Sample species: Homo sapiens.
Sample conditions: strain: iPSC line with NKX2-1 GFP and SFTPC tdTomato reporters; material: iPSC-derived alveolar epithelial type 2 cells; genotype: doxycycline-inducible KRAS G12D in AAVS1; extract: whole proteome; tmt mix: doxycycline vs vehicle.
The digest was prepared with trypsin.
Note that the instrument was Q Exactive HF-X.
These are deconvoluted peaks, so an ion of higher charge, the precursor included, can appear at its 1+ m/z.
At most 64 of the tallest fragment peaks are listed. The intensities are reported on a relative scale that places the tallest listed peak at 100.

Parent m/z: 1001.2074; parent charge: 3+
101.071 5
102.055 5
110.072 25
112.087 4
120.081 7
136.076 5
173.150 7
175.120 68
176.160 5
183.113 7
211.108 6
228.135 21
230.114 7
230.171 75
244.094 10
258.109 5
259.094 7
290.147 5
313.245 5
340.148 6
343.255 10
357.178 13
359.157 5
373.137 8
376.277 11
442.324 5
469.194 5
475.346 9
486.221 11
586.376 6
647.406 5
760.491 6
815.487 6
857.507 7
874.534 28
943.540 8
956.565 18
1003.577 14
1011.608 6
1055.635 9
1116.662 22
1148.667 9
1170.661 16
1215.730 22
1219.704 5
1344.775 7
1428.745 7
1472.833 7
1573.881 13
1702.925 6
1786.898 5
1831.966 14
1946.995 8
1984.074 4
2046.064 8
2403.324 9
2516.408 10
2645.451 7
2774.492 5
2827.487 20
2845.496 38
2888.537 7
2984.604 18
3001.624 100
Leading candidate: LNEELK(tmt)VDEETQEVLENLK(tmt)DR [99%]
Modified residues: a TMT 6/10/11-plex tag on K6 and a TMT 6/10/11-plex tag on K19
Formula: C123[13C]8H219N31[15N]2O46
Monoisotopic mass: 3000.6021 Da
Error: -0.6 ppm
Matched intensity: 78%
Cleavages seen: 20 of 20
From protein: 45 kDa calcium-binding protein (SDF4, Q9BRK5)
Species: Homo sapiens
Neutral mass: 3000.600 Da
Order taken from the database: none
Matched peaks: [(101.071, "Imm-Q"), (102.055, "Imm-E"), (112.087, "Imm-R-17"), (175.120, "y1"), (211.108, "b2-17"), (228.135, "b2"), (230.114, "int TQ"), (230.171, "intact tag"), (244.094, "int NE"), (258.109, "int QE"), (259.094, "int EE"), (290.147, "y2"), (340.148, "b3-17"), (357.178, "b3"), (359.157, "int ETQ"), (373.137, "int NEE"), (469.194, "b4-17"), (486.221, "b4"), (586.376, "int LK(tmt)D"), (647.406, "y3"), (760.491, "y4"), (857.507, "y5-17"), (874.534, "y5"), (956.565, "b6"), (1003.577, "y6"), (1055.635, "b7"), (1116.662, "y7"), (1170.661, "b8"), (1215.730, "y8"), (1344.775, "y9"), (1428.745, "b10"), (1472.833, "y10"), (1573.881, "y11"), (1702.925, "y12"), (1786.898, "b13"), (1831.966, "y13"), (1946.995, "y14"), (2046.064, "y15"), (2403.324, "y16"), (2516.408, "y17"), (2645.451, "y18"), (2774.492, "y19"), (2827.487, "b20"), (2888.537, "y20"), (3001.624, "parent")]